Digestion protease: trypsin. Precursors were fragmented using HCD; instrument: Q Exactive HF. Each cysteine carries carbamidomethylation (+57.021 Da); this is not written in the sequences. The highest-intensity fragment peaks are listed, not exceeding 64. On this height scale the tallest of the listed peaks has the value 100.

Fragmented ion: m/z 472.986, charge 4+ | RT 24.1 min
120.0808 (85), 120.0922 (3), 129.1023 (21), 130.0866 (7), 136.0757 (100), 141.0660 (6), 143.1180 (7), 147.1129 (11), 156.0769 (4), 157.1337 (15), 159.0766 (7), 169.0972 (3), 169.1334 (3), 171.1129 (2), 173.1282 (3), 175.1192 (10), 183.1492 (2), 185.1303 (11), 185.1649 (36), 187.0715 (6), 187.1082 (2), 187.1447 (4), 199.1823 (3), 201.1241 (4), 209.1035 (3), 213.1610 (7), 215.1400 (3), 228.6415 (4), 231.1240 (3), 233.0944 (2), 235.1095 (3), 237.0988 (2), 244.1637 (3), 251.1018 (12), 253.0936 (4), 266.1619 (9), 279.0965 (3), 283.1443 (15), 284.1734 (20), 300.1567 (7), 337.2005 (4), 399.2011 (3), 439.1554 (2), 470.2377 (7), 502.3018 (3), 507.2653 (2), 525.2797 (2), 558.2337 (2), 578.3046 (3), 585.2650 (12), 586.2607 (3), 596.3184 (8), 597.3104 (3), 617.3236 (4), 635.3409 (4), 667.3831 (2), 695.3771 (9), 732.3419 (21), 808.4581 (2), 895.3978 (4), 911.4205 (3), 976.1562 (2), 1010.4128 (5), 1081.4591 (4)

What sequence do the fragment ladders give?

The precursor appears at m/z 472.986 with charge 4+; its neutral mass is 1887.915 Da.

y series, read from the C-terminus, beginning at water plus a proton (19.018):
y1 147.1129: +128.0951 = K
y2 284.1734: +137.0605 = H
y3 399.2011: +115.0277 = D
y4 470.2377: +71.0366 = A
y5 585.2650: +115.0273 = D
y6 732.3419: +147.0769 = F
y7 895.3978: +163.0559 = Y
y8 1010.4128: +115.0150 = D
y9 1081.4591: +71.0463 = A
Last y -> MH+ (whole peptide): 807.46 = residues left unassigned

b ions: N-terminus first, starting mass one proton (1.007):
b2 266.1619: +265.1546 = possibly H + K
b3 337.2005: +71.0386 = A
b5 525.2797: +188.0792 = possibly G + M, or S + T
b6 596.3184: +71.0387 = A
b7 695.3771: +99.0587 = V
b8 808.4581: +113.0810 = L/I

These singly charged ions give only part of the sequence: <gap 265.1546>A<gap 188.0792>AVLADYFDADHK. L is written for L/I.

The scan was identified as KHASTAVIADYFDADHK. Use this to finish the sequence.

- KH: calculated 265.154, observed 265.1546
- ST: calculated 188.080, observed 188.0792
Whole peptide: calculated 1887.912 Da, measured 1887.915.

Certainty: high, 99%
Ion assignments: 136.0757 = immonium Y | 120.0808 = immonium F | 185.1649 = internal VI-CO | 732.3419 = y6 | 129.1023 = y1-H2O | 284.1734 = y2 | 157.1337 = internal IA-CO | 251.1018 = internal DY-CO | 585.2650 = y5 | 185.1303 = internal IA | 147.1129 = y1 | 695.3771 = b7 | 266.1619 = b2 | 596.3184 = b6 | 143.1180 = internal AV-CO | 470.2377 = y4 | 213.1610 = internal VI | 159.0766 = internal AS | 300.1567 = internal IAD | 130.0866 = y1-NH3 | 187.0715 = internal AD | 141.0660 = internal AS-H2O | 1010.4128 = y8 | 1081.4591 = y9 | 253.0936 = internal DH | 337.2005 = b3 | 895.3978 = y7 | 578.3046 = b6-H2O | 399.2011 = y3 | 279.0965 = internal DY | 209.1035 = internal HA | 171.1129 = internal AV | 507.2653 = b5-H2O | 525.2797 = b5 | 439.1554 = internal DADH | 808.4581 = b8